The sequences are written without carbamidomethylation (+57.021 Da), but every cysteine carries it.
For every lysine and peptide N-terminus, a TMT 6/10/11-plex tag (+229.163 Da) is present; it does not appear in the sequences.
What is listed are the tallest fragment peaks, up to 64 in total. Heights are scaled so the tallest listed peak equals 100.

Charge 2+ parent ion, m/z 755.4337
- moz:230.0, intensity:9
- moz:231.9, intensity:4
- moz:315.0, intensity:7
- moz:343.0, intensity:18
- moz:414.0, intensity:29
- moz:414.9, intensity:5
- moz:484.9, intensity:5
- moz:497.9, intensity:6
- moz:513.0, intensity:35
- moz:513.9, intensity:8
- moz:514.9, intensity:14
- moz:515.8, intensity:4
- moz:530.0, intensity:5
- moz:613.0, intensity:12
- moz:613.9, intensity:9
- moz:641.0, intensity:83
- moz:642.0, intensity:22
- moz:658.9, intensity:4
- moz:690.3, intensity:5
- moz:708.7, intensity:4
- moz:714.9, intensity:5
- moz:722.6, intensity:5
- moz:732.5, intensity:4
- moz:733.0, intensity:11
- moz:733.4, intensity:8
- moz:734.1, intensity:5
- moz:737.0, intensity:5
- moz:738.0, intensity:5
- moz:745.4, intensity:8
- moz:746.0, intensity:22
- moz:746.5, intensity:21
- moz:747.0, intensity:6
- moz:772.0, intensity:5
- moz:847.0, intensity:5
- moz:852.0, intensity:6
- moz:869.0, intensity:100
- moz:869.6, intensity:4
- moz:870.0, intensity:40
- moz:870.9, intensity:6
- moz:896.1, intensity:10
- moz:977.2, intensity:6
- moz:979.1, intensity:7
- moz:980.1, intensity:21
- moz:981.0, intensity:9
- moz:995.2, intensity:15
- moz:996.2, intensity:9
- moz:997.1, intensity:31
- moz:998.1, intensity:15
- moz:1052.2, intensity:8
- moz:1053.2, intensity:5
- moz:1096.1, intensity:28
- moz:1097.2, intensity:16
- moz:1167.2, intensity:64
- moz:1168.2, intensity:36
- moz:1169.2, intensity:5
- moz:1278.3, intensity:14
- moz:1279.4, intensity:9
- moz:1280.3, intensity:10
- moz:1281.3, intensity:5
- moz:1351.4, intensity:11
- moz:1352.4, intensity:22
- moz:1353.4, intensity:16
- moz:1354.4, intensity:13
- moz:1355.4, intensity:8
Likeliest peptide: IAVQPGTVGPQ(deam)GR
Assignment confidence: 95%
Other possibilities: n/a
Mods: deamidation on Q11; Molecular formula: C63[13C]4H113N18[15N]O20; Share of listed intensity explained: 73%; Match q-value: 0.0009; From protein: Collagen alpha-2(IV) chain (COL4A2, P08572); Location: 1397-1409; Taxon: Homo sapiens; Neutral mass: 1508.853 Da; Order not shown by the fragments: P10-Q11, G12-R13
Peak assignments:
- moz:230.0, intensity:9, ann:?
- moz:231.9, intensity:4, ann:y2
- moz:315.0, intensity:7, ann:a1
- moz:343.0, intensity:18, ann:b1
- moz:414.0, intensity:29, ann:b2
- moz:414.9, intensity:5, ann:b2 isotope
- moz:484.9, intensity:5, ann:a3
- moz:497.9, intensity:6, ann:y5-NH3
- moz:513.0, intensity:35, ann:b3
- moz:513.9, intensity:8, ann:b3 isotope
- moz:514.9, intensity:14, ann:y5
- moz:515.8, intensity:4, ann:y5 isotope
- moz:530.0, intensity:5, ann:?
- moz:613.0, intensity:12, ann:a4
- moz:613.9, intensity:9, ann:?
- moz:641.0, intensity:83, ann:b4
- moz:642.0, intensity:22, ann:b4 isotope
- moz:658.9, intensity:4, ann:?
- moz:690.3, intensity:5, ann:?
- moz:708.7, intensity:4, ann:?
- moz:714.9, intensity:5, ann:y7
- moz:722.6, intensity:5, ann:?
- moz:732.5, intensity:4, ann:?
- moz:733.0, intensity:11, ann:?
- moz:733.4, intensity:8, ann:?
- moz:734.1, intensity:5, ann:?
- moz:737.0, intensity:5, ann:?
- moz:738.0, intensity:5, ann:b5
- moz:745.4, intensity:8, ann:?
- moz:746.0, intensity:22, ann:prec-H2O(2+)
- moz:746.5, intensity:21, ann:?
- moz:747.0, intensity:6, ann:?
- moz:772.0, intensity:5, ann:y8
- moz:847.0, intensity:5, ann:?
- moz:852.0, intensity:6, ann:y9-NH3
- moz:869.0, intensity:100, ann:y9
- moz:869.6, intensity:4, ann:?
- moz:870.0, intensity:40, ann:?
- moz:870.9, intensity:6, ann:?
- moz:896.1, intensity:10, ann:b7
- moz:977.2, intensity:6, ann:b8-H2O
- moz:979.1, intensity:7, ann:y10-H2O
- moz:980.1, intensity:21, ann:y10-NH3
- moz:981.0, intensity:9, ann:y10-NH3 isotope
- moz:995.2, intensity:15, ann:b8
- moz:996.2, intensity:9, ann:b8 isotope
- moz:997.1, intensity:31, ann:y10
- moz:998.1, intensity:15, ann:y10 isotope
- moz:1052.2, intensity:8, ann:b9
- moz:1053.2, intensity:5, ann:b9 isotope
- moz:1096.1, intensity:28, ann:y11
- moz:1097.2, intensity:16, ann:y11 isotope
- moz:1167.2, intensity:64, ann:y12
- moz:1168.2, intensity:36, ann:y12 isotope
- moz:1169.2, intensity:5, ann:?
- moz:1278.3, intensity:14, ann:b11
- moz:1279.4, intensity:9, ann:b11 isotope
- moz:1280.3, intensity:10, ann:?
- moz:1281.3, intensity:5, ann:?
- moz:1351.4, intensity:11, ann:?
- moz:1352.4, intensity:22, ann:?
- moz:1353.4, intensity:16, ann:?
- moz:1354.4, intensity:13, ann:?
- moz:1355.4, intensity:8, ann:?

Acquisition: The sample material stems from Homo sapiens. Sample details: material: lens capsule; fraction: 23% acetonitrile elution step. The protease here was trypsin. Acquired on Orbitrap Fusion with CID. MS2 resolution: low (0.5 m/z tolerance).